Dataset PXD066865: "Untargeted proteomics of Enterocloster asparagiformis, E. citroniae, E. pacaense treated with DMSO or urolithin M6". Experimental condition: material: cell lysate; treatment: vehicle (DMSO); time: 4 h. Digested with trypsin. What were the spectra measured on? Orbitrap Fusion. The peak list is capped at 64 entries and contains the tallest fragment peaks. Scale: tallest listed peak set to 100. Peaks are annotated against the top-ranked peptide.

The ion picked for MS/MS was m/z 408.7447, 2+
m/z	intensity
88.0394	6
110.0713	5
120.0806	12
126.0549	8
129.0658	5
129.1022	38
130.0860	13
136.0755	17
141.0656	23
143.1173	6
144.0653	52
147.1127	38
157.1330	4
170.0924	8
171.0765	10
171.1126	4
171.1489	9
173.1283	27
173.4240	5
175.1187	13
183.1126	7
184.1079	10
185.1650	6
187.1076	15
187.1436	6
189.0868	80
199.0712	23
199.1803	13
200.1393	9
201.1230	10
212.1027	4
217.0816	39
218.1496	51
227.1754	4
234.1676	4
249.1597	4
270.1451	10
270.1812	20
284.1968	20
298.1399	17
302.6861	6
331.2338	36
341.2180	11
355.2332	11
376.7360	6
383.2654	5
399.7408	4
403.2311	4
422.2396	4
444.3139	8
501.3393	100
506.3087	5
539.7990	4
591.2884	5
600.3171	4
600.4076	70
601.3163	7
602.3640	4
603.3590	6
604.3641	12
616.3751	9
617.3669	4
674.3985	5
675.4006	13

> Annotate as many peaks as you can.
a1 at 88.0394 | y1-H2O at 129.1022 | y1-NH3 at 130.0860 | internal GI-CO at 143.1173 | y1 at 147.1127 | internal GI at 171.1126 | a2 at 189.0868 | b2-H2O at 199.0712 | internal II-CO at 199.1803 | y2-H2O at 200.1393 | y2-NH3 at 201.1230 | b2 at 217.0816 | y2 at 218.1496 | internal II at 227.1754 | internal VGI at 270.1812 | internal GII at 284.1968 | b3-H2O at 298.1399 | y3 at 331.2338 | internal GIIA at 355.2332 | internal VGII at 383.2654 | precursor-H2O++ at 399.7408 | y4 at 444.3139 | y5 at 501.3393 | y6 at 600.4076

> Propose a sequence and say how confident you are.
DTVGIIAK, secure, 99%

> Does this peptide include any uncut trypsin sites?
No.

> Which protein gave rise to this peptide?
UPF0237 protein ABID13_004957 (ABID13_004957, A0A3E2VI01, Enterocloster citroniae), residues 12 to 19 (other genes whose proteins hold it: 2).

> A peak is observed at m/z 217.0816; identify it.
Ion: b2. m/z: 217.0816. Corresponds to the first 2 residues (DT), charge 1+.

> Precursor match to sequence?
Against the calculated m/z of 408.7449, the error is -0.5 ppm.